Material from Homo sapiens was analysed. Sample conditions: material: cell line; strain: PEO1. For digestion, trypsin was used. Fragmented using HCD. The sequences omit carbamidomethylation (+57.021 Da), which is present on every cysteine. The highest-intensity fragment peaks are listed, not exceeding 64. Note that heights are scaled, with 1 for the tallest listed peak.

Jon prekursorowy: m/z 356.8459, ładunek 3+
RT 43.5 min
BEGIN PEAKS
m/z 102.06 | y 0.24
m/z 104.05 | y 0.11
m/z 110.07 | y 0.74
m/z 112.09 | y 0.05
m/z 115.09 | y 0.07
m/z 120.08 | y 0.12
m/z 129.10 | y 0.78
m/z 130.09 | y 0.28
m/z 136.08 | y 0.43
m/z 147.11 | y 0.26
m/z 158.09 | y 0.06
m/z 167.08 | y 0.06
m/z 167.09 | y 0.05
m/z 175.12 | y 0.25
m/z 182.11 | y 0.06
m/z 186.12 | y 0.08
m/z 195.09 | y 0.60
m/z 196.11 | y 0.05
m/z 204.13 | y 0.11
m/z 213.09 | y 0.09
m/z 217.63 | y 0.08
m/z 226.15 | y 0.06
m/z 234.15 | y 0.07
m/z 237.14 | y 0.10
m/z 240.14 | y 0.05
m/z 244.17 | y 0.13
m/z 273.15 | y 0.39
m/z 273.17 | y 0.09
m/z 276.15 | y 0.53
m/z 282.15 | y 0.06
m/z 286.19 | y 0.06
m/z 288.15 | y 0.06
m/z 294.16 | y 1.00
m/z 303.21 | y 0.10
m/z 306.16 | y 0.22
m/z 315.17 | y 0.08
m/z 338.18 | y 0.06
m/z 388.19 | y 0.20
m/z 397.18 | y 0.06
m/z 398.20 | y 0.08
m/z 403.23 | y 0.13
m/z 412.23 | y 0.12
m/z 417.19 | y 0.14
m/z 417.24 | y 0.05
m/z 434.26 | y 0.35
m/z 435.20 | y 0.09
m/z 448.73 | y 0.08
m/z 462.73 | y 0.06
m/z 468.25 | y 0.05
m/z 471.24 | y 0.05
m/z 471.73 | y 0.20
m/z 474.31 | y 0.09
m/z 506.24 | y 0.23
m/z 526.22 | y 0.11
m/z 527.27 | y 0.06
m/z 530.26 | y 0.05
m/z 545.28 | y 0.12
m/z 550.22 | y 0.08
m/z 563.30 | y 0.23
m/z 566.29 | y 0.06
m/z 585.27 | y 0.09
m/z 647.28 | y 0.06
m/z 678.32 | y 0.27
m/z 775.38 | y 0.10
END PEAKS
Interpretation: HGVPDEMRK
Reliability: 99%
Other possibilities: -
Mods: none
Calculated monoisotopic mass: 1067.5182 Da
Protein's organism: Homo sapiens
Residues whose order the peaks leave open: H1-G2
Labelled peaks: 102.06 (imm. E) | 104.05 (imm. M) | 110.07 (imm. H) | 112.09 (imm. R-NH3) | 129.10 (y1-H2O) | 130.09 (y1-NH3) | 147.11 (y1) | 167.09 (a2) | 195.09 (b2) | 196.11 (b4 2+) | 213.09 (int. PD) | 217.63 (y3 2+) | 273.15 (y4-H2O 2+) | 276.15 (b3-H2O) | 282.15 (y4 2+) | 286.19 (y2-NH3) | 288.15 (int. MR) | 294.16 (b3) | 303.21 (y2) | 388.19 (y6 2+) | 417.19 (int. EMR) | 434.26 (y3) | 506.24 (b5) | 545.28 (y4-H2O) | 563.30 (y4) | 678.32 (y5) | 775.38 (y6)